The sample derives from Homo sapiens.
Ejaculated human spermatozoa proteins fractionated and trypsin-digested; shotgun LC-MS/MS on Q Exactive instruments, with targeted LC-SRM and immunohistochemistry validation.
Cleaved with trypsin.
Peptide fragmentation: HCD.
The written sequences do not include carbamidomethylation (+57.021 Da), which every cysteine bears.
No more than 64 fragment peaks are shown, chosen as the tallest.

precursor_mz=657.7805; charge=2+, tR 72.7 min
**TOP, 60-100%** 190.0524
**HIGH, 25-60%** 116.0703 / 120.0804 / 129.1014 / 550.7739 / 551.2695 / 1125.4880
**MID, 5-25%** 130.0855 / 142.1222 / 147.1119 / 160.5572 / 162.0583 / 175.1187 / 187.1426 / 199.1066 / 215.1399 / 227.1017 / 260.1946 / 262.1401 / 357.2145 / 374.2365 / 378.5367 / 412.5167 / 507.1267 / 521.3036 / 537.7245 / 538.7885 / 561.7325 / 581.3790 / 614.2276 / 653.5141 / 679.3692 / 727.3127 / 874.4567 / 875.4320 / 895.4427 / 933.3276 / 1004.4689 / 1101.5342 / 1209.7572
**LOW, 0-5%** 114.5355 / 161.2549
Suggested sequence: (+42.01)-M(+15.99)DDSETGFNLK
Match confidence: high
Molecular formula: C54H83N13O23S
Share of listed intensity explained: 48%
Bonds covered: 7 of 10
Precursor neutral mass: 1313.546 Da
Order taken from the database: S4-E5, T6-G7
Annotation:
147.1119 → y1+
260.1946 → y2+
374.2365 → y3+
521.3036 → y4+
679.3692 → y6+
895.4427 → y8+
1125.4880 → y10+
190.0524 → b1+
129.1014 → y1-H2O+
130.0855 → y1-NH3+
357.2145 → y3-NH3+
162.0583 → a1+
120.0804 → imm F